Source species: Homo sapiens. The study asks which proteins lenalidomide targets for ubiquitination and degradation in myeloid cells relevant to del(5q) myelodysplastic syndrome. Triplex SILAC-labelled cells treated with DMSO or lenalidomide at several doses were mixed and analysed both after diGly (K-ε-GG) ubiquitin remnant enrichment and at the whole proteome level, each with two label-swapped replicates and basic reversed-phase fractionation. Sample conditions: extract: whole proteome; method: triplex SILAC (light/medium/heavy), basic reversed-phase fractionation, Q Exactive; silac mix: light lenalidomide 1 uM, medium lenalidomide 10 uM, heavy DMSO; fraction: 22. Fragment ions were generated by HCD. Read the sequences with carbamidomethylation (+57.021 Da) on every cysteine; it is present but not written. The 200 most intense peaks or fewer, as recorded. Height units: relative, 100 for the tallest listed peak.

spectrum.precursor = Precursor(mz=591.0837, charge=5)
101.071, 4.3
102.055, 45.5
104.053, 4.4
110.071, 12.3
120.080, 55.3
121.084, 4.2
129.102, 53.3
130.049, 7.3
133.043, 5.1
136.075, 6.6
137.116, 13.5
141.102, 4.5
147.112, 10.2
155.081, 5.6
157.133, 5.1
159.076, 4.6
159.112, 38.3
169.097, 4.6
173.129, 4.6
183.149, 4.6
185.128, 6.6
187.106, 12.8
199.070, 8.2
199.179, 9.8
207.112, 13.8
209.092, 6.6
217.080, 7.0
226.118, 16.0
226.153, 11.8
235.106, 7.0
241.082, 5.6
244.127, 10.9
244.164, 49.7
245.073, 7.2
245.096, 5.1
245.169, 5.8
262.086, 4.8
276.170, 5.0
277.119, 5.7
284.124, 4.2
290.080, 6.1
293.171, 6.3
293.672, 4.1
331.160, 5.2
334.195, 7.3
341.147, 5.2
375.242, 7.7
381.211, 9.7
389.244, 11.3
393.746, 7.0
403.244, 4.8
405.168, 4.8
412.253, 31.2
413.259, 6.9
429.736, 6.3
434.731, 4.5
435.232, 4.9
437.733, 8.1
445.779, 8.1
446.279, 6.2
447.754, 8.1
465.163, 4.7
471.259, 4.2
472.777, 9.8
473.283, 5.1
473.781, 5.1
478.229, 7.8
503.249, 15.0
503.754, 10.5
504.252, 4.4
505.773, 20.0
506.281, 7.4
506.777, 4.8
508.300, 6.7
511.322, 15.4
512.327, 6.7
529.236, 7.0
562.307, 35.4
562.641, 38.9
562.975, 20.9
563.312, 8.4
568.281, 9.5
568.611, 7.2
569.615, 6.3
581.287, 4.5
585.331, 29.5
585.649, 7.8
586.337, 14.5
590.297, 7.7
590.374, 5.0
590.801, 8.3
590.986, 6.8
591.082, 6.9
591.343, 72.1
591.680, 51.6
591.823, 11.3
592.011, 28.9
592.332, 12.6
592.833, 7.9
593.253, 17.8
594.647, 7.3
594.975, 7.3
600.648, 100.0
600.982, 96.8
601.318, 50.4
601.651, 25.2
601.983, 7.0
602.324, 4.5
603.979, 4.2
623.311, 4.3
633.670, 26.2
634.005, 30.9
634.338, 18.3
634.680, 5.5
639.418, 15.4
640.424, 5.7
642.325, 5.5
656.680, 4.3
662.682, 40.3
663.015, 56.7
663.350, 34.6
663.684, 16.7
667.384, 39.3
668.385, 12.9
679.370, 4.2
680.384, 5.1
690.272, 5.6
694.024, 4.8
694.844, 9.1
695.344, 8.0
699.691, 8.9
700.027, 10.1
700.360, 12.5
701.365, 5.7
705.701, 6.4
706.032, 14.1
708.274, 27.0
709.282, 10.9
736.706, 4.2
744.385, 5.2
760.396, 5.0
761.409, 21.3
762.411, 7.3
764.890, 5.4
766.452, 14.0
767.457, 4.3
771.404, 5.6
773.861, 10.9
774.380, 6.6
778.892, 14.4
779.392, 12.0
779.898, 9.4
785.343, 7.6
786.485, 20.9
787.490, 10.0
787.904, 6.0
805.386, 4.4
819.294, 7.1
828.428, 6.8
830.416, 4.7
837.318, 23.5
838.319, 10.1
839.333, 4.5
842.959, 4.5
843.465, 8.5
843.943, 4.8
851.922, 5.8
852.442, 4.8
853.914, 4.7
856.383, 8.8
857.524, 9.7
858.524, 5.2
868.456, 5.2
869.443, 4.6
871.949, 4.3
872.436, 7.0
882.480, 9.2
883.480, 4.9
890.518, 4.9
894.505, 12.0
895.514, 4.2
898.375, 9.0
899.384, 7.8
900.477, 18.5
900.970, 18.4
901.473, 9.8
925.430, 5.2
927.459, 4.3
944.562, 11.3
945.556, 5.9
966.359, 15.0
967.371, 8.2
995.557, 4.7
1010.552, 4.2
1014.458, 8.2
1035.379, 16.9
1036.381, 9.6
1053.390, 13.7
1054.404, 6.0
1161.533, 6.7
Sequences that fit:
- DKSFDDEESVDGNRPSSAASAFKVPAPK | secure
Formula: C126H195N35O47
Share of listed intensity explained: 56%
Backbone bonds with an ion: 20 of 27
Taxon: Homo sapiens
Observed mass: 2950.382 Da
Residues whose order the peaks leave open: D1-K2, G12-R14, P15-A18, P25-A26
Identified fragments:
| m/z | ion |
|---|---|
| 147.112 | y(1) |
| 244.164 | y(2) |
| 412.253 | y(4) |
| 511.322 | y(5) |
| 639.418 | y(6) |
| 786.485 | y(7) |
| 393.746 | y(7)^2 |
| 857.524 | y(8) |
| 944.562 | y(9) |
| 472.777 | y(9)^2 |
| 508.300 | y(10)^2 |
| 679.370 | y(14)^2 |
| 842.959 | y(17)^2 |
| 562.307 | y(17)^3 |
| 900.477 | y(18)^2 |
| 600.648 | y(18)^3 |
| 633.670 | y(19)^3 |
| 662.682 | y(20)^3 |
| 705.701 | y(21)^3 |
| 244.127 | b(2) |
| 331.160 | b(3) |
| 478.229 | b(4) |
| 593.253 | b(5) |
| 708.274 | b(6) |
| 837.318 | b(7) |
| 966.359 | b(8) |
| 1053.390 | b(9) |
| 129.102 | y(1)-H2O |
| 226.153 | y(2)-H2O |
| 226.118 | b(2)-H2O |
| 690.272 | b(6)-H2O |
| 1035.379 | b(9)-H2O |
| 591.082 | parent^5 |
| 141.102 | internal PA-CO |
| 159.076 | internal SA |
| 159.112 | internal SV-CO |
| 169.097 | internal PA |
| 187.106 | internal SV |
| 199.070 | internal ES-H2O |
| 207.112 | internal SF-CO |
| 217.080 | internal ES |
| 235.106 | internal SF |
| 245.073 | internal DE |
| 276.170 | internal FK |
| 465.163 | internal SFDD |
| 102.055 | imm. E |
| 120.080 | imm. F |
| 121.084 | imm. F isotope |
| 245.169 | y(2) isotope |
| 413.259 | y(4) isotope |
| 473.283 | y(9)^2 isotope |
| 473.781 | y(9)^2 2nd isotope |
| 512.327 | y(5) isotope |
| 562.641 | y(17)^3 isotope |
| 562.975 | y(17)^3 2nd isotope |
| 563.312 | y(17)^3 3rd isotope |
| 600.982 | y(18)^3 isotope |
| 601.318 | y(18)^3 2nd isotope |
| 601.651 | y(18)^3 3rd isotope |
| 634.005 | y(19)^3 isotope |
| 634.338 | y(19)^3 2nd isotope |
| 640.424 | y(6) isotope |
| 663.015 | y(20)^3 isotope |
| 663.350 | y(20)^3 2nd isotope |
| 663.684 | y(20)^3 3rd isotope |
| 706.032 | y(21)^3 isotope |
| 709.282 | b(6) isotope |
| 787.490 | y(7) isotope |
| 838.319 | b(7) isotope |
| 843.465 | y(17)^2 isotope |
| 858.524 | y(8) isotope |
| 967.371 | b(8) isotope |
| 1036.381 | b(9)-H2O isotope |